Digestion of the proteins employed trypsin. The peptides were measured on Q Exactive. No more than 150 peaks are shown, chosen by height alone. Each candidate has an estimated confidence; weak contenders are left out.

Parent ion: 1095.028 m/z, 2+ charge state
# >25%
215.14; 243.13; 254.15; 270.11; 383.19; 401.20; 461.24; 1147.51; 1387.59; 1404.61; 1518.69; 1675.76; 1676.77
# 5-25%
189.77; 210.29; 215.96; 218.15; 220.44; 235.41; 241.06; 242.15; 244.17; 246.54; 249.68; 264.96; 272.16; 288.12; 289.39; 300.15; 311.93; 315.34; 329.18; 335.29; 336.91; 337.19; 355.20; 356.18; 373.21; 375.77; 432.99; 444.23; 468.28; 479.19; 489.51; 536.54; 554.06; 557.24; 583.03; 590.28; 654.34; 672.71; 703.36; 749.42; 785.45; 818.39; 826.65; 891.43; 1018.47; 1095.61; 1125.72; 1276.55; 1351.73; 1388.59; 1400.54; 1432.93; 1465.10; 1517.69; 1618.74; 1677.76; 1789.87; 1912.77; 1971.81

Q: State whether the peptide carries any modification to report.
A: No modification to report.

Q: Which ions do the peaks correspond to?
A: 218.15 y2, 461.24 y4, 590.28 y5, 703.36 y6, 818.39 y7, 1018.47 y9, 1147.51 y10, 1276.55 y11, 1404.61 y12, 1517.69 y13, 1618.74 y14, 1675.76 y15, 243.13 b2, 300.15 b3, 401.20 b4, 785.45 b8, 329.18 y3-H2O, 1387.59 y12-NH3, 383.19 b4-H2O, 654.34 b7-H2O, 215.14 a2, 272.16 a3, 373.21 a4, 242.15 int LQ, 270.11 int EGT-H2O, 288.12 int EGT, 1388.59 y12-NH3 iso1, 1518.69 y13 iso1, 1676.77 y15 iso1, 1677.76 y15 iso2

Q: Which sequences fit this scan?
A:
- LEGTIGTLQEEAEDLENEAK	firm